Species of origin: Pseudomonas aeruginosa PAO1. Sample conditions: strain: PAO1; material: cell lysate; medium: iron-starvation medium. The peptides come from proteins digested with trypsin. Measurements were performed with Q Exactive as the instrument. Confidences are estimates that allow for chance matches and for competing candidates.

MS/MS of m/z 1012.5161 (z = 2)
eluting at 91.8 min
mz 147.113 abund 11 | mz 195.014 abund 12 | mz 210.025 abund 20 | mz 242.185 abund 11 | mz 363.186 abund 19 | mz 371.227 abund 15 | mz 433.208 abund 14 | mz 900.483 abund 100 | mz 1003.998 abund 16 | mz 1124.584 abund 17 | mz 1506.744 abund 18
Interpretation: IKEFTDYVQPNVQVSEK
Certainty: good
Modified residues: none; Chemical formula: C91H142N22O30; Calculated monoisotopic mass: 2023.0262 Da; Matched intensity: 82%; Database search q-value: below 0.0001; Source protein: Probable TonB-dependent receptor (PA5505, Q9HT68); Precursor neutral mass: 2023.018 Da; Residues whose order the peaks leave open: I1-K2, T5-Q9, P10-V14, S15-E16
Peak labels: 900.483 is y8; 363.186 is y3; 1506.744 is y13; 1124.584 is b9; 1003.998 is parent-NH3(2+); 371.227 is b3; 242.185 is b2; 147.113 is y1